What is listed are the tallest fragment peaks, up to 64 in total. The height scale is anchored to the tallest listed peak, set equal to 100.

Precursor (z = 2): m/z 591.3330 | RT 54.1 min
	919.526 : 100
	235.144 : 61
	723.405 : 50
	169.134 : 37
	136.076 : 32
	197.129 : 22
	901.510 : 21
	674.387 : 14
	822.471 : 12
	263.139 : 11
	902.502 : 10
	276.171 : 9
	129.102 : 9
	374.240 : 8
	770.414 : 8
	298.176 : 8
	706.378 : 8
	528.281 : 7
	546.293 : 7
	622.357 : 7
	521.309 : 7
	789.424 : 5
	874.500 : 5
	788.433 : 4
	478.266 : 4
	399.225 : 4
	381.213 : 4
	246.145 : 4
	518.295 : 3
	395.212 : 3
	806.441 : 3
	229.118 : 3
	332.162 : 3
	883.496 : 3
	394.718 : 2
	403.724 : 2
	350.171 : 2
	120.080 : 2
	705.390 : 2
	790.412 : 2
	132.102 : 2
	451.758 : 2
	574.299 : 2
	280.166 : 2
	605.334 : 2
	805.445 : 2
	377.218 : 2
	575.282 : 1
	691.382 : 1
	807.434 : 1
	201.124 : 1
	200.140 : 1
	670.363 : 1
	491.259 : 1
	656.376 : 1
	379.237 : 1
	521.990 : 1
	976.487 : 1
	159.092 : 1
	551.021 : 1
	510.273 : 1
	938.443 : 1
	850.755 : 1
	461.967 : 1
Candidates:
1. YVPVTTFKNL: 99%
Modified residues: none | Chemical formula: C57H88N12O15 | Theoretical neutral mass: 1180.6492 Da | Error: +1.9 ppm | Bonds covered: 8 of 9 | Residues whose order the peaks leave open: Y1-V2
Ion assignments:
	919.526 : 100 = y8
	235.144 : 61 = a2
	723.405 : 50 = y6
	169.134 : 37 = internal-VP-CO
	136.076 : 32 = imm. Y
	197.129 : 22 = internal-VP
	901.510 : 21 = y8-H2O
	674.387 : 14 = internal-PVTTFK
	822.471 : 12 = y7
	263.139 : 11 = b2
	902.502 : 10 = y8-NH3
	276.171 : 9 = internal-FK
	129.102 : 9 = ?
	374.240 : 8 = y3
	770.414 : 8 = ?
	298.176 : 8 = internal-PVT
	706.378 : 8 = y6-NH3
	528.281 : 7 = ?
	546.293 : 7 = internal-PVTTF
	622.357 : 7 = y5
	521.309 : 7 = y4
	789.424 : 5 = ?
	874.500 : 5 = ?
	788.433 : 4 = ?
	478.266 : 4 = internal-TTFK
	399.225 : 4 = internal-PVTT
	381.213 : 4 = ?
	246.145 : 4 = y2
	518.295 : 3 = ?
	395.212 : 3 = ?
	806.441 : 3 = ?
	229.118 : 3 = y2-NH3
	332.162 : 3 = internal-TTF-H2O
	883.496 : 3 = ?
	394.718 : 2 = ?
	403.724 : 2 = ?
	350.171 : 2 = internal-TTF
	120.080 : 2 = imm. F
	705.390 : 2 = y6-H2O
	790.412 : 2 = b7-H2O
	132.102 : 2 = y1
	451.758 : 2 = y8-NH3 2+
	574.299 : 2 = ?
	280.166 : 2 = internal-PVT-H2O
	605.334 : 2 = y5-NH3
	805.445 : 2 = y7-NH3
	377.218 : 2 = internal-TFK
	575.282 : 1 = ?
	691.382 : 1 = ?
	807.434 : 1 = ?
	201.124 : 1 = internal-VT
	200.140 : 1 = ?
	670.363 : 1 = ?
	491.259 : 1 = internal-TFKN
	656.376 : 1 = ?
	379.237 : 1 = ?
	521.990 : 1 = ?
	976.487 : 1 = ?
	159.092 : 1 = ?
	551.021 : 1 = ?
	510.273 : 1 = ?
	938.443 : 1 = ?
	850.755 : 1 = ?
	461.967 : 1 = ?

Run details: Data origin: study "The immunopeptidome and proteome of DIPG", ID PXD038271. This one is from Homo sapiens. Protease treatment was omitted before the peptides were measured.